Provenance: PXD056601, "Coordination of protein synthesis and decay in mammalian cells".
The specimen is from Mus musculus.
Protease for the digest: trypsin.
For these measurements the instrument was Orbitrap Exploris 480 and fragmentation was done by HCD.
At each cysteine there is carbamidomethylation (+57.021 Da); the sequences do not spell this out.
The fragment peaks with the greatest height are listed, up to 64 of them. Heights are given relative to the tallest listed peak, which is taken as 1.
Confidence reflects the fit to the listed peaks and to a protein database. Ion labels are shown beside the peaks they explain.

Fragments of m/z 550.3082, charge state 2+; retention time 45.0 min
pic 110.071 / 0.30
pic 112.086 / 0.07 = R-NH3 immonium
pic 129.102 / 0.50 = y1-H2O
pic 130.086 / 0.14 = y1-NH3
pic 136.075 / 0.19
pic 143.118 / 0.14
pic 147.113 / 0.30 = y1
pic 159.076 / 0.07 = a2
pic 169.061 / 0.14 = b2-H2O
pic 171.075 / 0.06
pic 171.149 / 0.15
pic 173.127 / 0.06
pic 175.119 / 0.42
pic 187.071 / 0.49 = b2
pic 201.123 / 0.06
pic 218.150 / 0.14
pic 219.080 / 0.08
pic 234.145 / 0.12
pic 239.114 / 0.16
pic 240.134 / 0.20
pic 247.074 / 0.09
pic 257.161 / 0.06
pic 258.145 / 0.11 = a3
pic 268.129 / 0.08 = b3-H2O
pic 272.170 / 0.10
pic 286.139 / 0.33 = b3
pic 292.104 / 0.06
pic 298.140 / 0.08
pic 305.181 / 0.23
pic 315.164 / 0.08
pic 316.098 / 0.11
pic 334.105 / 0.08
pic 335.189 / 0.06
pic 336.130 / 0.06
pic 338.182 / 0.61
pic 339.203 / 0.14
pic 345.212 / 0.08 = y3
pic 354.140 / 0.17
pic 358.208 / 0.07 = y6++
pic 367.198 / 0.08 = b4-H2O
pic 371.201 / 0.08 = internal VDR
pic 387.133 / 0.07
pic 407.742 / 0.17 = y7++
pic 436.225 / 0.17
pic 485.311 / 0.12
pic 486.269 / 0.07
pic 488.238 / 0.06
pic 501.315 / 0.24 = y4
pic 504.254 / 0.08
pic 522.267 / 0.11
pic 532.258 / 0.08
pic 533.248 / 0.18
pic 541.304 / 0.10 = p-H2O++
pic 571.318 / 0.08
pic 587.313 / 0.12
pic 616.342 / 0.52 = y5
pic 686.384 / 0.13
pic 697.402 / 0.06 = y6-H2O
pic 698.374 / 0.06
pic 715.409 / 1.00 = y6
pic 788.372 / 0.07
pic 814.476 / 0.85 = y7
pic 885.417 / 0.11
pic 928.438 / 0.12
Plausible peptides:
* EGVVVDRPTK - 99%
Chemical formula: C47H82N14O16
Monoisotopic mass: 1098.6033 Da
Intensity explained: 49%
Bond coverage: 7 of 9
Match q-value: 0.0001
Protein match: 28S rRNA (uridine-N(3))-methyltransferase (Spout1, Q3UHX9)
Protein positions: 192-201
Organism: Mus musculus
Measured neutral mass: 1098.602 Da
Stretches of unproven order: E1-G2, P8-T9